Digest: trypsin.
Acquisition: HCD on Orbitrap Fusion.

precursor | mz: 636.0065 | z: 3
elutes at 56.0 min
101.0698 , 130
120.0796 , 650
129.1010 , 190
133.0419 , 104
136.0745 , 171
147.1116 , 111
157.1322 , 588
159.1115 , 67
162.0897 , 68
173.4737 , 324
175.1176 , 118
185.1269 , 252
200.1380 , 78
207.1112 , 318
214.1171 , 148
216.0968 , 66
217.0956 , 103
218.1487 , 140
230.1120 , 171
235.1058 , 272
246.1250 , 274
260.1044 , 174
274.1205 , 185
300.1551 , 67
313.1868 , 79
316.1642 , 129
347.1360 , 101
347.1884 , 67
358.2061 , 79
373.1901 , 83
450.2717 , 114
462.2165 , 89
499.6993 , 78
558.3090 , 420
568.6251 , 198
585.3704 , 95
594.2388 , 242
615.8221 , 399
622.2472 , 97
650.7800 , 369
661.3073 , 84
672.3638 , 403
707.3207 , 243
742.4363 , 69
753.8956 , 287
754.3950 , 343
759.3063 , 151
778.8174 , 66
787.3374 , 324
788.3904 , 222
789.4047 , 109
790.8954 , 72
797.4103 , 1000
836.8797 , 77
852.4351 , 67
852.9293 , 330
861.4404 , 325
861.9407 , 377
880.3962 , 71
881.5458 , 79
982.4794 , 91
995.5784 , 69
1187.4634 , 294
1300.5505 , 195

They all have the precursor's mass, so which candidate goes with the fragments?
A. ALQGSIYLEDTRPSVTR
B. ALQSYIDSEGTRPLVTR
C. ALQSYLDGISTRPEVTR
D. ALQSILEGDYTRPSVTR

B.

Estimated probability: 0.99
Assignments: {"101.0698": "immonium Q", "136.0745": "immonium Y", "157.1322": "a_2+", "175.1176": "y_1+", "185.1269": "b_2+", "313.1868": "b_3+", "358.2061": "y_3-NH3+", "450.2717": "y_8++", "558.3090": "y_10++", "585.3704": "y_5+", "615.8221": "y_11++", "672.3638": "y_12++", "753.8956": "y_13++", "754.3950": "y_13++ isotope", "797.4103": "y_14++", "852.4351": "y_15-H2O++", "852.9293": "y_15-NH3++", "861.4404": "y_15++", "861.9407": "y_15++ isotope"}
Looks chimeric with: FSVC(cam)ILGDQQHC(cam)DEAK, 3+, precursor 636.29. Ions: y_1+ 147.1116, y_2+ 218.1487, b_2+ 235.1058, y_3+ 347.1884, y_4+ 462.2165, y_5+ 622.2472, y_6+ 759.3063, y_10+ 1187.4634, y_11+ 1300.5505